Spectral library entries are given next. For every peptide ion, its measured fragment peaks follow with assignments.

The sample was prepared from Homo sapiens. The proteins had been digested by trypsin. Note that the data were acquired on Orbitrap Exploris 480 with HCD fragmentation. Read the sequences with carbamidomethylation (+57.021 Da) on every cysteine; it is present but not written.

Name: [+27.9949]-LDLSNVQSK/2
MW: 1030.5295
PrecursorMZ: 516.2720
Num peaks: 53
110.071 5
114.092 5 a1
120.081 3
129.102 13 y1-H2O
130.086 9 y1-NH3
142.086 3 b1
147.113 15 y1
173.129 5 int(LS-CO)
183.113 4 int(LS-H2O)
201.123 16 int(LS)
202.082 15 int(SN)
216.098 3 int(QS)
216.136 6 y2-H2O
228.098 5
228.132 5
229.118 4 a2
234.145 27 y2
239.104 8 b2-H2O
257.113 24 b2
262.058 3
270.144 3
301.151 12 int(SNV)
301.188 5
315.167 5 int(LSN)
318.177 3
342.202 7 a3
344.193 12 y3-H2O
345.176 15 y3-NH3
347.165 3
356.130 2
362.203 19 y3
370.198 10 b3
412.185 3
414.894 3
421.217 3
429.207 3 int(SNVQ)
435.730 3
439.220 9 b4-H2O
450.723 4
457.230 6 b4
461.273 11 y4
498.755 3
507.269 3 precursor-H2O 2+
553.269 3
558.287 6 y5-NH3
575.314 28 y5
644.342 6 y6-H2O
645.329 9
652.321 3
662.346 100 y6
757.428 3
775.429 14 y7
900.427 3
Confidence in the match: 90%

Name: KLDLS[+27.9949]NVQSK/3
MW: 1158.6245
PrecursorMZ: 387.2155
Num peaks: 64
129.102 100 y1-H2O
130.087 33 y1-NH3
136.076 14
141.103 15
147.113 50 y1
153.103 25
169.098 7
171.113 8
181.096 9
184.071 7
197.165 10
198.087 14 int(QS-H2O)
199.108 23
201.123 8 int(LD-CO)
214.120 11 int(NV)
216.097 7 int(QS)
216.135 10 y2-H2O
224.175 8 b2-H2O
228.107 15
229.119 13 int(LD)
234.145 62 y2
238.118 10
266.113 15
268.129 9
311.208 7
327.168 9
327.761 7
339.206 19 b3-H2O
340.191 12 b3-NH3
344.193 50 y3-H2O
345.176 85 y3-NH3
345.695 17
355.202 9
357.213 81 b3
362.201 34 y3
381.216 10 precursor-H2O 3+
409.207 7
412.736 11
426.234 19
428.257 17
442.305 16 a4
453.256 8
461.273 21 y4
470.299 24 b4
471.253 9
476.781 16
539.314 16
558.288 14 y5-NH3
575.313 20 y5
581.305 8
596.326 8
627.309 9
636.335 9
653.359 8
654.354 11
656.283 7
671.370 8 a6
690.344 7 y6
699.371 15 b6
709.396 8
727.414 11
798.439 8 b7
855.509 21
947.438 8
Confidence in the match: 90%